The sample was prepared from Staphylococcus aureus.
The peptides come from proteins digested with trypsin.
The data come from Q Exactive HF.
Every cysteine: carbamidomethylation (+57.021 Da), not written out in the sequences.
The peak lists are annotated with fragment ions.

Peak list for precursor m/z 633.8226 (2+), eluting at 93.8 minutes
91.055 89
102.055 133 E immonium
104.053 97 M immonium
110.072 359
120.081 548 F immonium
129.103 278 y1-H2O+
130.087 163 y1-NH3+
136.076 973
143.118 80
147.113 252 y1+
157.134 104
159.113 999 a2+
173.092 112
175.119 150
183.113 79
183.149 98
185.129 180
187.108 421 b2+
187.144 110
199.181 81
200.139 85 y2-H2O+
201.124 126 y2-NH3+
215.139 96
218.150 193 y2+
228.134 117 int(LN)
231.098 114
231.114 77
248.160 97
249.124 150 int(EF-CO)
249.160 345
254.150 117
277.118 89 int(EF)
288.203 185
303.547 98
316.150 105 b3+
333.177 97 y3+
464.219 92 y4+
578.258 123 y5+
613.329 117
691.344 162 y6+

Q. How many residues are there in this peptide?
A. 11 residues long.

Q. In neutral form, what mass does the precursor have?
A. 1265.631 Da, which is the difference m/z − 1.00728 multiplied by 2.

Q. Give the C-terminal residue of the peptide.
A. K (lysine).

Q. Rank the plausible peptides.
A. SVEFLLNMDAK
Assignment confidence: confident, 99%

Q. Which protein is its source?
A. Probable manganese-dependent inorganic pyrophosphatase (ppaC, P65752), residues 195 to 205.

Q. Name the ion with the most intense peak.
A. m/z 159.113 is labelled a2+, which refers to the first 2 residues (SV), charge 1+, minus CO.

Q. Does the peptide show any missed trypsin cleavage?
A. There are none.